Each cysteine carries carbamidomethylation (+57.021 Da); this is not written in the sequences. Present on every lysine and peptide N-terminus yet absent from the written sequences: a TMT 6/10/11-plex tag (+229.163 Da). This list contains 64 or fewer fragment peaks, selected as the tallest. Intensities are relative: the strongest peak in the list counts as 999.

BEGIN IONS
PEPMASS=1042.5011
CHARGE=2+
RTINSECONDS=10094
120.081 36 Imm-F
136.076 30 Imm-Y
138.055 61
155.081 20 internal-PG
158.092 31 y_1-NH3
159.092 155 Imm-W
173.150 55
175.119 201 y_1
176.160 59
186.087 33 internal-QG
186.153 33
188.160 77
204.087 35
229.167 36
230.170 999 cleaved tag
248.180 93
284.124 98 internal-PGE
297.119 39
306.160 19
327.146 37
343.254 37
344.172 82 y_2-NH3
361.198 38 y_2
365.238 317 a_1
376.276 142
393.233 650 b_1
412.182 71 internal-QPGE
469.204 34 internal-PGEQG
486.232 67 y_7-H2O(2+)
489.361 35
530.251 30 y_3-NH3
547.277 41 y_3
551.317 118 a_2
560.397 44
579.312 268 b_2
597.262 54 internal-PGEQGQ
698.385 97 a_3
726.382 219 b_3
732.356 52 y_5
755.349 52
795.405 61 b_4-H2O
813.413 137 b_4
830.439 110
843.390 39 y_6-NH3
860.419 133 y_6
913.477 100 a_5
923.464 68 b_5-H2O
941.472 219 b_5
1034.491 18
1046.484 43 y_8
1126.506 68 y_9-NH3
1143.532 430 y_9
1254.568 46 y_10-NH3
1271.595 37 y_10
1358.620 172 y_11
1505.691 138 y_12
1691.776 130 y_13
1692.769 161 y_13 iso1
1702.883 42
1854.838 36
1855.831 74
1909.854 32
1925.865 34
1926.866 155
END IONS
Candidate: YWFSQPGEQGQWWR
Confidence: 0.99
Monoisotopic mass: 2082.9903 Da
Precursor mass error: -1.3 ppm
Backbone bonds with an ion: 11 of 13
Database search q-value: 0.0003
Species: Homo sapiens
Precursor neutral mass: 2082.988 Da
Residues the ladder does not order: G7-E8, G10-Q11

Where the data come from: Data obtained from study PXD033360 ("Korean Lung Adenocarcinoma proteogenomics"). Organism of origin: Homo sapiens. Experimental condition: material: lung tissue; clinical group: never-smoker lung adenocarcinoma without EGFR or ALK alteration; extract: tryptic peptides, high-pH reversed-phase fraction, global proteome; fraction: 20. The proteins had been digested by trypsin. MS instrument: Q Exactive | fragmentation: HCD.